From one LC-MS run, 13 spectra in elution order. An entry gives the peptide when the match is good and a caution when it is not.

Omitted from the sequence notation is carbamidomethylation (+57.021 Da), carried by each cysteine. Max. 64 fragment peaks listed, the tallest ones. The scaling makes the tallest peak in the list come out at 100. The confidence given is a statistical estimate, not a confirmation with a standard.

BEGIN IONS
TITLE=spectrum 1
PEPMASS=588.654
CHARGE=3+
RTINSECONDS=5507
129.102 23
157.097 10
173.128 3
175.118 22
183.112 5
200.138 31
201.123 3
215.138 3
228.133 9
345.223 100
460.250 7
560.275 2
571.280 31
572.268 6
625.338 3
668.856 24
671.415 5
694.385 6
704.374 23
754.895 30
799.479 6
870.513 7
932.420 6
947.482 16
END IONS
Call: GVVTASAGNHAQGLALAAR
Estimated confidence: very high, 99%
Formula: C74H126N26O24; Calculated mass: 1762.9438 Da; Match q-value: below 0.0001; Protein match: L-threonine dehydratase (ilvA-II, Q88CN1); Protein positions: 70-88
Matched peaks:
175.118 y1
671.415 y7
799.479 y8
870.513 y9
625.338 y13 2+
668.856 y14 2+
704.374 y15 2+
754.895 y16 2+
157.097 b2
129.102 a2
173.128 int(VT-CO)
183.112 int(VT-H2O)
201.123 int(VT)

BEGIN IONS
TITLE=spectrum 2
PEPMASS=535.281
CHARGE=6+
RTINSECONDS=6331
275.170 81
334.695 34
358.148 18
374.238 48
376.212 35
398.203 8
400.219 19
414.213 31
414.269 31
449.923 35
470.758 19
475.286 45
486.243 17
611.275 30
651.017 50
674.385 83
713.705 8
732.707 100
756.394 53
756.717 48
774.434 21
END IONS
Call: GYHKPIMLAGGMGNIREDHVQKGEITVGAK
Estimated confidence: high, 90%
Formula: C139H228N42O41S2; Calculated mass: 3205.6489 Da; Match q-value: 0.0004; Protein match: Phosphoribosylformylglycinamidine synthase (purL, Q88P16); Protein positions: 404-433
Matched peaks:
275.170 y3
374.238 y4
475.286 y5
774.434 y8
651.017 y18 3+
713.705 y20 3+
732.707 y21 3+
756.394 y22 3+
358.148 b3
486.243 b4
414.213 b7 2+
470.758 b8 2+

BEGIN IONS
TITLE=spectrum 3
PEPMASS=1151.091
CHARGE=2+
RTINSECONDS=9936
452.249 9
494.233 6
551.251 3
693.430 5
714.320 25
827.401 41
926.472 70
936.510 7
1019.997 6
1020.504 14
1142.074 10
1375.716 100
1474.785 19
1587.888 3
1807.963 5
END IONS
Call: LNEHGYIVPGLGDAGDKIFGTK
Estimated confidence: high, 90%
Formula: C104H161N27O32; Calculated mass: 2300.1801 Da; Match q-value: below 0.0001; Protein match: Uracil phosphoribosyltransferase (upp, Q88PV2); Protein positions: 187-208
Matched peaks:
452.249 y4
693.430 y6
936.510 y9
1375.716 y14
1474.785 y15
1587.888 y16
1807.963 y18
494.233 b4
551.251 b5
714.320 b6
827.401 b7
926.472 b8

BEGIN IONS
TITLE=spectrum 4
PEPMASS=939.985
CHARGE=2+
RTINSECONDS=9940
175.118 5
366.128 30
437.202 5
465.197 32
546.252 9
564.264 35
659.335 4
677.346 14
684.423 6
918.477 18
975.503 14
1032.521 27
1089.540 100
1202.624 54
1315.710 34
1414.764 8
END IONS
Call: SYDVVIIGGGPGGYNAAIR
Estimated confidence: very high, 99%
Formula: C84H131N23O26; Calculated mass: 1877.9636 Da; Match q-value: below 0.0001
Matched peaks:
175.118 y1
918.477 y9
975.503 y10
1032.521 y11
1089.540 y12
1202.624 y13
1315.710 y14
1414.764 y15
366.128 b3
465.197 b4
564.264 b5
677.346 b6
546.252 b5-H2O
659.335 b6-H2O
437.202 a4

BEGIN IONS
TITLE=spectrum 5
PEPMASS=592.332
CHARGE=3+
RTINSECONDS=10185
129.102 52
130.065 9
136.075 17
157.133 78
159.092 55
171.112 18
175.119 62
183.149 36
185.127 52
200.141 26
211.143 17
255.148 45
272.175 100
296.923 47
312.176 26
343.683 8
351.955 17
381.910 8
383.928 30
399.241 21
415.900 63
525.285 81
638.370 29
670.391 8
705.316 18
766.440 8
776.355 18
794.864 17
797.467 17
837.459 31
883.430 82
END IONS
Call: LPPTESSLLAQLGGHVR
Estimated confidence: high, 90%
Formula: C78H131N23O24; Calculated mass: 1773.9737 Da; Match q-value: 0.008; Protein match: Muramoyltetrapeptide carboxypeptidase (PP_4799, Q88DM6); Protein positions: 148-164
Matched peaks:
175.119 y1
525.285 y5
638.370 y6
766.440 y7
837.459 y8
211.143 b2
183.149 a2

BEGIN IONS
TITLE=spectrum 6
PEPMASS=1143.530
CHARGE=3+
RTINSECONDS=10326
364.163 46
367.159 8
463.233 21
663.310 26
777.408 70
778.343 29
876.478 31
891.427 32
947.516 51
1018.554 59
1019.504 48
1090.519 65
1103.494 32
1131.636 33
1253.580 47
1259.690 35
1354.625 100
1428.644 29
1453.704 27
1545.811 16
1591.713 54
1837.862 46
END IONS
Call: GVANAPSSSSSSAPEVYPESAVTYAQLDAEVGCK
Estimated confidence: high, 90%
Formula: C145H226N38O56S; Calculated mass: 3427.5726 Da; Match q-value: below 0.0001; Protein match: Uncharacterized protein (PP_2294, Q88KJ6); Protein positions: 22-55
Matched peaks:
364.163 y3
463.233 y4
663.310 y6
778.343 y7
891.427 y8
1090.519 y10
1253.580 y11
1354.625 y12
1453.704 y13
1837.862 y17
1103.494 b13
1428.644 b16
1591.713 b17

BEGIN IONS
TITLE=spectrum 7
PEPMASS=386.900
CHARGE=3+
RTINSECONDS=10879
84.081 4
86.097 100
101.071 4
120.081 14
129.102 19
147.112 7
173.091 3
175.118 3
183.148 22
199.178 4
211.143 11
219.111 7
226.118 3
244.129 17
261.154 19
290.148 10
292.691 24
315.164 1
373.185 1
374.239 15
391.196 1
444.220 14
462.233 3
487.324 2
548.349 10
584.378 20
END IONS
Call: TAAFALPILNK
Estimated confidence: very high, 99%
Formula: C55H91N13O14; Calculated mass: 1157.6808 Da; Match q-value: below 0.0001; Protein match: ATP-dependent RNA helicase DeaD (deaD, Q88LR1); Protein positions: 57-67
Matched peaks:
147.112 y1
261.154 y2
374.239 y3
487.324 y4
584.378 y5
292.691 y5 2+
173.091 b2
244.129 b3
391.196 b4
462.233 b5
129.102 y1-H2O
226.118 b3-H2O
373.185 b4-H2O
444.220 b5-H2O
183.148 int(LP-CO)
211.143 int(LP)
219.111 int(AF)
290.148 int(AAF)
84.081 imm. K-NH3
86.097 imm. L/I
120.081 imm. F

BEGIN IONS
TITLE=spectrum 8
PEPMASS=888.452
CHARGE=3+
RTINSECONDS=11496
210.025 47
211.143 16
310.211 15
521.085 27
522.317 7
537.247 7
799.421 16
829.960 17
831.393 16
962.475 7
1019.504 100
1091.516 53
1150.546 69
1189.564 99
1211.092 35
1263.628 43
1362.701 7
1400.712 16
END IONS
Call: EFRVDNQTTPIVLMGYYNPIHR
Estimated confidence: high, 90%
Formula: C120H183N33O34S; Calculated mass: 2662.3326 Da; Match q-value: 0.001; Protein match: Tryptophan synthase alpha chain (trpA, Q88RP7); Protein positions: 87-108
Matched peaks:
522.317 y4
799.421 y6
962.475 y7
1019.504 y8
1150.546 y9
1263.628 y10
1362.701 y11
1091.516 b9
1400.712 b12
537.247 b9-H2O 2+
211.143 int(PI)
310.211 int(PIV)

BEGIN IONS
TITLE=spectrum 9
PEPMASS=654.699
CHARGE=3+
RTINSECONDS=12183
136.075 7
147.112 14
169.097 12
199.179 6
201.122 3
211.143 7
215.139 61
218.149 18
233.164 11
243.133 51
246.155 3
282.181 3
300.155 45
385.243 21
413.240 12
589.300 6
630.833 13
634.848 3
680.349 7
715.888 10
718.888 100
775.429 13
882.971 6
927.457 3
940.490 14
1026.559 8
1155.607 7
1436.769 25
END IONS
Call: LEGIIPALESSHALAEAIK
Estimated confidence: high, 90%
Formula: C88H148N22O28; Calculated mass: 1961.0833 Da; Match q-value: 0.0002; Protein match: Tryptophan synthase beta chain (trpB, Q88RP6); Protein positions: 350-368
Matched peaks:
147.112 y1
1026.559 y10
1155.607 y11
634.848 y12 2+
1436.769 y14
718.888 y14 2+
775.429 y15 2+
243.133 b2
300.155 b3
413.240 b4
215.139 a2
385.243 a4
169.097 int(PA)
211.143 int(IP)
282.181 int(IPA)

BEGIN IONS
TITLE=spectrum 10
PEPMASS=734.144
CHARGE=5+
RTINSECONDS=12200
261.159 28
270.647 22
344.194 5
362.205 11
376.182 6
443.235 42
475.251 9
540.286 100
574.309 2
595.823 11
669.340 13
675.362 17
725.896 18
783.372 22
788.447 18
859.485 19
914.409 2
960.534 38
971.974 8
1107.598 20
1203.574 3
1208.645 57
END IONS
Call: EGNDFYHEMKDSNVLDKVALVYGQMNEPPGNR
Estimated confidence: low, 60%
Other candidates: something unlisted (low, 40%)
Matched peaks:
443.235 y4
540.286 y5
270.647 y5 2+
783.372 y7
914.409 y8
Probable second peptide in the scan: IFTFTALTVVGDGK (2+), giving b2 261.159, b3 362.205, y4 376.182, y5 475.251, y7 675.362, y8 788.447, y9 859.485, y10 960.534, y11 1107.598, y12 1208.645

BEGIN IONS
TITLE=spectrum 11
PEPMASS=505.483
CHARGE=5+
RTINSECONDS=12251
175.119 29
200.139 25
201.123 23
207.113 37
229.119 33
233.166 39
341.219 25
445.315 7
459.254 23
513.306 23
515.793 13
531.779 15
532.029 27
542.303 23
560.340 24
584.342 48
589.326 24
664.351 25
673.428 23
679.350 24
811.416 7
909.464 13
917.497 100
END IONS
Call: AKALEAVEQHGIVFIDEIDKVAK
Estimated confidence: high, 90%
Formula: C114H187N29O35; Calculated mass: 2522.3744 Da; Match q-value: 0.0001; Protein match: ATP-dependent protease ATPase subunit HslU (hslU, Q88D27); Protein positions: 241-263
Matched peaks:
445.315 y4
560.340 y5
673.428 y6
917.497 y8
459.254 y8 2+
515.793 y9 2+
589.326 y10 2+
200.139 b2
513.306 b5
584.342 b6
201.123 y2-NH3
229.119 int(VE)

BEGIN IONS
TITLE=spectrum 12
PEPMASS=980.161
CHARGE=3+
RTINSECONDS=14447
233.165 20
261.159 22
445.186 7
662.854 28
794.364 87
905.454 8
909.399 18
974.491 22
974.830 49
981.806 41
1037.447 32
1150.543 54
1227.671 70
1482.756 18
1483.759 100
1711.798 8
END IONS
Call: HLYLLSTGTGLAPFMSVIQDPETYER
Estimated confidence: low, 60%
Other candidates: something unlisted (low, 40%)
Matched peaks:
794.364 y6
909.399 y7
1037.447 y8
1150.543 y9
1711.798 y14
1227.671 b12
662.854 b13 2+
974.491 p-NH3 3+
974.830 p-NH3 3+ isotope

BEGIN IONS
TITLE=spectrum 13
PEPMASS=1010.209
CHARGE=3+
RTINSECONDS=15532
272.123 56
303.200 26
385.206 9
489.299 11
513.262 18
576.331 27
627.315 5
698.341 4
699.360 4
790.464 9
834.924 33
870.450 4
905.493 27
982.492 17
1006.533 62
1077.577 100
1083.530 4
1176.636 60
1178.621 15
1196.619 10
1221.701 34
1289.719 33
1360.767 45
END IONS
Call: DGVLGAGGAGNLTLGSTNIALVATDTLSSVVGK
Estimated confidence: very high, 99%
Formula: C129H222N36O47; Calculated mass: 3027.6088 Da; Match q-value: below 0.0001; Protein match: Flagellin (fliC, Q88ES5); Protein positions: 317-349
Matched peaks:
303.200 y3
489.299 y5
576.331 y6
790.464 y8
905.493 y9
1006.533 y10
1077.577 y11
1176.636 y12
1289.719 y13
1360.767 y14
272.123 b3
385.206 b4
513.262 b6
627.315 b8
698.341 b9
982.492 b12
1083.530 b13
1196.619 b14
1178.621 b14-H2O

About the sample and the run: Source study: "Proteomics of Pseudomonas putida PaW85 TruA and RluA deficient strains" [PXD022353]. The biological source of the sample is Pseudomonas putida KT2440. The sample: strain: PaW85 (KT2440 isogenic); material: whole cells; genotype: rluA deletion; medium: M9 glucose + casamino acids; time: mid-log phase. Proteins were digested with trypsin. Measured on LTQ Orbitrap XL.